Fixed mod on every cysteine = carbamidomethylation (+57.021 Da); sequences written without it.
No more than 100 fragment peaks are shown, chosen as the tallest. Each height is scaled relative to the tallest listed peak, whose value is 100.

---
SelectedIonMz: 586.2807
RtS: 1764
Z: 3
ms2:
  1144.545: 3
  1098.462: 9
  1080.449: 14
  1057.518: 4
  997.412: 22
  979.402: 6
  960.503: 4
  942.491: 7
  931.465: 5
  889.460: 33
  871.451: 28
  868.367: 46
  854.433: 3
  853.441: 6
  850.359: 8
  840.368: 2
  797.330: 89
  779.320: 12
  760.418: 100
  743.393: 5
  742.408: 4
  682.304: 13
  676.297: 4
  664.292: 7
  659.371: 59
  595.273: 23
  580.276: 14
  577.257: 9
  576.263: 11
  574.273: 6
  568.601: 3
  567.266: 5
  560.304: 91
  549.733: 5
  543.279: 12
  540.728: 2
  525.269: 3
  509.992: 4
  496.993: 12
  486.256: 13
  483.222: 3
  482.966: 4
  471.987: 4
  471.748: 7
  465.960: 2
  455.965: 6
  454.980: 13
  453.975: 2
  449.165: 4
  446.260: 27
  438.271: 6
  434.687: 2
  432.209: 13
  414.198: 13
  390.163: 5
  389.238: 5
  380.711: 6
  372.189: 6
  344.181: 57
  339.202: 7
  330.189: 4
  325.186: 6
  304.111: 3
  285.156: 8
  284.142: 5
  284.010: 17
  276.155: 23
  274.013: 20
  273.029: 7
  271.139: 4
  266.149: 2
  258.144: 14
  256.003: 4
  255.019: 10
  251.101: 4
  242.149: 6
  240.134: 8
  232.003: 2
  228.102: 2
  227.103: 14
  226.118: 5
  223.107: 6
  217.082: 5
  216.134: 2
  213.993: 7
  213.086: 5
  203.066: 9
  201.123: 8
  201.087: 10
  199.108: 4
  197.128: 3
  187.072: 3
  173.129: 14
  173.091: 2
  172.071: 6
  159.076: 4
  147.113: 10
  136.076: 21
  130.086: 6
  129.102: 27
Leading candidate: KSESYSDAETVNGIEK
Chance of being right: 0.99
PTMs: none; Theoretical neutral mass: 1755.8163 Da; Precursor mass error: +2.3 ppm; Cleavages seen: 14 of 15; Species: Homo sapiens; Precursor neutral mass: 1755.820 Da
Matched peaks: y1-H2O at 129.102, y1-NH3 at 130.086, imm Y at 136.076, y1 at 147.113, internal DA-CO at 159.076, internal NG at 172.071, b3^2 at 173.091, internal TV-CO at 173.129, internal DA at 187.072, b2-NH3 at 199.108, internal AE at 201.087, internal TV at 201.123, internal SD at 203.066, b2 at 216.134, internal SE at 217.082, internal SY-CO at 223.107, internal SY at 251.101, y2-H2O at 258.144, internal VNG at 271.139, y2 at 276.155, internal NGI at 285.156, internal SES at 304.111, y6^2 at 330.189, internal TVNG at 372.189, y7^2 at 380.711, y3 at 389.238, b7-H2O^2 at 390.163, b4-H2O at 414.198, b4 at 432.209, b8^2 at 434.687, y4 at 446.260, y9-H2O^2 at 471.748, b10-H2O^2 at 540.728, y5-NH3 at 543.279, b10^2 at 549.733, y5 at 560.304, b5-H2O at 577.257, parent-H2O^3 at 580.276, b5 at 595.273, y6 at 659.371, b6-H2O at 664.292, b6 at 682.304, y7-H2O at 742.408, y7-NH3 at 743.393, y7 at 760.418, b7-H2O at 779.320, b7 at 797.330, a8 at 840.368, b8-H2O at 850.359, b8 at 868.367, y8-H2O at 871.451, y8 at 889.460, y9-H2O at 942.491, y9 at 960.503, b9-H2O at 979.402, b9 at 997.412, y10-H2O at 1057.518, b10-H2O at 1080.449, b10 at 1098.462, y11-H2O at 1144.545

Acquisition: Sample species: Homo sapiens. enzyme=trypsin. How were the ions fragmented? By HCD.